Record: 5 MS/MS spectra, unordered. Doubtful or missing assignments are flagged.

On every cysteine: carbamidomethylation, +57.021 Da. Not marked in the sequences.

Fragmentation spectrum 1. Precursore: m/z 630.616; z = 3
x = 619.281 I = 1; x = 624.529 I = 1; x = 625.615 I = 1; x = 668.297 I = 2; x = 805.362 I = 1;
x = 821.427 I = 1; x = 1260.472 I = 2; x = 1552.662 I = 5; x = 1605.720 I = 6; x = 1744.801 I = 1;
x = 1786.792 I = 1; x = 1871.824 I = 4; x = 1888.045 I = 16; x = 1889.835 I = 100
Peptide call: unidentified

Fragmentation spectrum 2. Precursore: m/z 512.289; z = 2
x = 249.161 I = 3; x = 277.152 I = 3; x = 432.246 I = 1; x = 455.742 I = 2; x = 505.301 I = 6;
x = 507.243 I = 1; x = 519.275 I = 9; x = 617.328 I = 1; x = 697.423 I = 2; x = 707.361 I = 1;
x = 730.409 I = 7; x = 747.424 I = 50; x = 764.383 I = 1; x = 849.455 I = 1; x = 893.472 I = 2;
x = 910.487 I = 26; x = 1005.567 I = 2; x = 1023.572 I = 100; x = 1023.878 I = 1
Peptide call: YLETLSLGK
Probability correct: 45%
Runners-up: YLTEK(lac)AVK (5%); anything else (50%)
The evidence is split between these peptides.
Labelled peaks for the leading candidate:
m/z 249.161: a2
m/z 277.152: b2
m/z 507.243: b4
m/z 707.361: b6
m/z 730.409: y7-17
m/z 747.424: y7
m/z 1023.572: precursor

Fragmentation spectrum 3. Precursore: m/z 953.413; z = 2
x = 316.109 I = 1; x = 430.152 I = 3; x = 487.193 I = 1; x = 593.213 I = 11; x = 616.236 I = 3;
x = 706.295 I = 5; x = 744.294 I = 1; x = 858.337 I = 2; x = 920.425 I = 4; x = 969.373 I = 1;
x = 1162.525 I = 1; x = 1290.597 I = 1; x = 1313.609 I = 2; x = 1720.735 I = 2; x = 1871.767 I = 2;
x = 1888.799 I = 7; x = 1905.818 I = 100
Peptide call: GQDWEQNQK(hib)IYNCH
Probability correct: 90%
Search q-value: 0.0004 | Protein's organism: Mus musculus | Peptide ends: one end was not made by the enzyme | Residues whose order the peaks leave open: G1-Q2, D3-W4, C13-H14
Labelled peaks:
m/z 316.109: y2
m/z 430.152: y3
m/z 487.193: b4
m/z 593.213: y4
m/z 616.236: b5
m/z 706.295: y5
m/z 744.294: b6
m/z 858.337: b7
m/z 920.425: y6
m/z 969.373: b8-17
m/z 1162.525: y8
m/z 1290.597: y9
m/z 1313.609: b10
m/z 1720.735: y12
m/z 1905.818: precursor

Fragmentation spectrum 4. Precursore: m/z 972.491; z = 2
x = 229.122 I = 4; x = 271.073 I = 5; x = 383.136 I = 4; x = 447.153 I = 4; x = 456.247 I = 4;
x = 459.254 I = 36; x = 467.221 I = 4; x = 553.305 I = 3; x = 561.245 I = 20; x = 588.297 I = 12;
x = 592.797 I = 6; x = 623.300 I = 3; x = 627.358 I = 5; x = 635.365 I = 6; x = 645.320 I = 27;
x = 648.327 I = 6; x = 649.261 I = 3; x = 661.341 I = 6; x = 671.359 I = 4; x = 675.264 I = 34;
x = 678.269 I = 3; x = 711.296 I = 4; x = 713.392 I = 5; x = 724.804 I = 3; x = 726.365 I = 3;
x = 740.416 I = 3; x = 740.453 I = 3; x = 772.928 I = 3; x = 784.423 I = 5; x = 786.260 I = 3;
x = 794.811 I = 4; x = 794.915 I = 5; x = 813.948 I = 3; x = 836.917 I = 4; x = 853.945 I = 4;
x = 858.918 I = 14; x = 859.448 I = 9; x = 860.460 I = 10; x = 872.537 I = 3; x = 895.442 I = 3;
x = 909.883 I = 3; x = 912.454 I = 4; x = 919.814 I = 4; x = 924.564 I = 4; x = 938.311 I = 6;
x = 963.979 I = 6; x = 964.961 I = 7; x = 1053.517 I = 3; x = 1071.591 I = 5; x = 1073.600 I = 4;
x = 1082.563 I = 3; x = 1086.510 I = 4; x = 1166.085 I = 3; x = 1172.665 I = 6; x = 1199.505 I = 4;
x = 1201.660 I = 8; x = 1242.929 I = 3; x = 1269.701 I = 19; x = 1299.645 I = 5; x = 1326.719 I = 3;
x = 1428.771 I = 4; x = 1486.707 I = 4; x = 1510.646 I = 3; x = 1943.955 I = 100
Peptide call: DIEAMDPSILK(hib)GEPASGK
Probability correct: 40%
Runners-up: anything else (60%)
Labelled peaks:
m/z 229.122: b2
m/z 447.153: EAMD internal
m/z 459.254: y5
m/z 588.297: y6
m/z 645.320: y7
m/z 675.264: b6
m/z 859.448: y8
m/z 963.979: precursor-17^2+
m/z 1172.665: y11
m/z 1269.701: y12
m/z 1299.645: b11
m/z 1943.955: precursor

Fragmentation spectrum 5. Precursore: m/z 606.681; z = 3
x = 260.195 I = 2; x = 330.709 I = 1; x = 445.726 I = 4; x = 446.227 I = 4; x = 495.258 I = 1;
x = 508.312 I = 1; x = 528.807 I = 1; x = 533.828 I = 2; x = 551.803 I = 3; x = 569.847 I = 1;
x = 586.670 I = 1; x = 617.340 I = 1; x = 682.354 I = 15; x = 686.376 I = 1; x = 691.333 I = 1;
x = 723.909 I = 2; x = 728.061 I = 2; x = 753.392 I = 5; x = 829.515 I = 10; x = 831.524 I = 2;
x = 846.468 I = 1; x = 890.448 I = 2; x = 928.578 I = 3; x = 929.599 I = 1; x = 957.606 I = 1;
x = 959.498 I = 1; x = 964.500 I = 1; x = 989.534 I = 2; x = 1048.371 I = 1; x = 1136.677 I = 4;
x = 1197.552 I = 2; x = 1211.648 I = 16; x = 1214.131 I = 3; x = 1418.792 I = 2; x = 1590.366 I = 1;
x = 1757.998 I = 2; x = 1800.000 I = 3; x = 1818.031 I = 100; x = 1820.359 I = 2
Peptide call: RIEPADAHVLQK(hib)NLK
Probability correct: 35%
Runners-up: anything else (65%)
Labelled peaks:
m/z 260.195: y2
m/z 445.726: b8^2+
m/z 446.227: b8^2+ isotope
m/z 495.258: b9^2+
m/z 551.803: b10^2+
m/z 617.340: y10-18^2+
m/z 682.354: b6
m/z 753.392: b7
m/z 829.515: y6
m/z 890.448: b8
m/z 928.578: y7
m/z 989.534: b9
m/z 1136.677: y9
m/z 1818.031: precursor

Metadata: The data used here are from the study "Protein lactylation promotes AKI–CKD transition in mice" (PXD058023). Material from Mus musculus was analysed. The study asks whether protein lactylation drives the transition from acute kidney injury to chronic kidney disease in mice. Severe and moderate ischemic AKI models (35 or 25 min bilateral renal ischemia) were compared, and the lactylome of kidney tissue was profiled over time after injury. The protease used was trypsin. Acquisition instrument: timsTOF Pro. The peak lists were processed by MaxQuant, which moves fragments of known charge to their 1+ m/z.